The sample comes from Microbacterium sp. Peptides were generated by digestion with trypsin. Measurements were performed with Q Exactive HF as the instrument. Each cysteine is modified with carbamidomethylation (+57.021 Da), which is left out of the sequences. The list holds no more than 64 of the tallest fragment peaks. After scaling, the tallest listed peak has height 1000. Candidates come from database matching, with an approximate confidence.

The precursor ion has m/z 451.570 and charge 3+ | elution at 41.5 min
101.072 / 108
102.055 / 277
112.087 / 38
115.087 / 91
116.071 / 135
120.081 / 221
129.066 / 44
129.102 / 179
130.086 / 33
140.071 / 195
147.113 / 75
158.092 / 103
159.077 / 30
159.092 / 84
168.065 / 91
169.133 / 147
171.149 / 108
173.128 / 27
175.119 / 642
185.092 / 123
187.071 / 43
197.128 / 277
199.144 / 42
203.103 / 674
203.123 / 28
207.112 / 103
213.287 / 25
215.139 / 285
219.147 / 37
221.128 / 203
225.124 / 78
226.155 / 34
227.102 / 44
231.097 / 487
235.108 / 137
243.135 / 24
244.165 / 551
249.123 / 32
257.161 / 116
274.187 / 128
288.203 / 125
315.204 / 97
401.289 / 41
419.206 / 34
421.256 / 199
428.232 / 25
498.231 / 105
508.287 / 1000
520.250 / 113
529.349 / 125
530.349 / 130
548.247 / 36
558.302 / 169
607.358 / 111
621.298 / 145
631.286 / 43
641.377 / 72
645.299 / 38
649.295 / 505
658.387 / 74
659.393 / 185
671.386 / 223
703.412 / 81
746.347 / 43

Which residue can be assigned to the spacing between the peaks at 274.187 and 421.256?
Subtraction gives 147.069, which matches the residue mass of phenylalanine (F) (147.068).

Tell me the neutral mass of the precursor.
1351.688 Da; that is (m/z − 1.00728) times 3.

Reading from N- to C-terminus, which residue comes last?
Arginine [R].

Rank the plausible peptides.
  TFRDEPVSFVR: very strong, 99%

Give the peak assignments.
102.055 (Imm-E), 112.087 (Imm-R-NH3), 120.081 (Imm-F), 158.092 (y1-NH3), 175.119 (y1), 221.128 (a2), 249.123 (b2), 257.161 (y2-NH3), 274.187 (y2), 419.206 (FRD internal), 421.256 (y3), 498.231 (RDEP internal), 508.287 (y4), 520.250 (b4), 548.247 (FRDE internal), 607.358 (y5), 621.298 (a5), 631.286 (b5-H2O), 649.295 (b5), 746.347 (b6)

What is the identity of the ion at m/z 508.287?
m/z 508.287, ion y4, the last 4 residues (SFVR), charge 1+.

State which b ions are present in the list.
b2, b4, b5 and b6.

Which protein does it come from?
tRNA (guanine-N(7)-)-methyltransferase (trmB, A0AAJ5V6S3, Microbacterium maritypicum), residues 6 to 16.

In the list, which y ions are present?
y1, y2, y3, y4 and y5.